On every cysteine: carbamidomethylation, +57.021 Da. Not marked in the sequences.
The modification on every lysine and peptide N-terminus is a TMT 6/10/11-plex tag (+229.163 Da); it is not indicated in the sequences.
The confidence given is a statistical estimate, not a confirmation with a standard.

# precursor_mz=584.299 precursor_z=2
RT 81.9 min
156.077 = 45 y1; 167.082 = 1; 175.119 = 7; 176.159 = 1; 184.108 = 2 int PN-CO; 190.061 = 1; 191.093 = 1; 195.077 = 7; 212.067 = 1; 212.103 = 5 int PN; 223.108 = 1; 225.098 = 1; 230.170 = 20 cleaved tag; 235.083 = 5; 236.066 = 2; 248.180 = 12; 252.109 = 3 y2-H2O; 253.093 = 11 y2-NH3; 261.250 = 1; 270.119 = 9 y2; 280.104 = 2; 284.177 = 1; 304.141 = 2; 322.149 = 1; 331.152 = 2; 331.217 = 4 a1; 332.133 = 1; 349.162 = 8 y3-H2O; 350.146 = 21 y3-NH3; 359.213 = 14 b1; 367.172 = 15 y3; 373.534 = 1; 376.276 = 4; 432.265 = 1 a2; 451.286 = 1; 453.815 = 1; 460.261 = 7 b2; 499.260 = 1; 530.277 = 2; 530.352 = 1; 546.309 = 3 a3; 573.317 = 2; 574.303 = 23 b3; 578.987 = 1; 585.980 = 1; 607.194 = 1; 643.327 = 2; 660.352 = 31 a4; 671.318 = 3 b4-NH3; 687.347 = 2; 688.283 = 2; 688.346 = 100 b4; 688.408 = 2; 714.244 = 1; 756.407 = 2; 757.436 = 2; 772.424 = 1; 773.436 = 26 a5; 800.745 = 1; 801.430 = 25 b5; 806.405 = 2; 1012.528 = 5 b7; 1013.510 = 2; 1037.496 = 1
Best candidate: ETNNIPNH
Match probability: 99%
Close rivals: none
Molecular formula: C46[13C]4H79N14[15N]O17
Calculated monoisotopic mass: 1166.5883 Da
Source protein: Pleckstrin homology domain-containing family A member 5 (PLEKHA5, Q9HAU0)
Location: 289-296
Protein's organism: Homo sapiens
Observed mass: 1166.583 Da
Order not fixed by the main ion series: none

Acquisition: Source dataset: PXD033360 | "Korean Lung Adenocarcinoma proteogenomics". The biological source of the sample is Homo sapiens. Conditions of this sample: material: lung tissue; clinical group: never-smoker lung adenocarcinoma without EGFR or ALK alteration; extract: tryptic peptides, high-pH reversed-phase fraction, global proteome; fraction: 7. The proteins were cleaved with trypsin. Note that the data were acquired on Q Exactive with HCD fragmentation.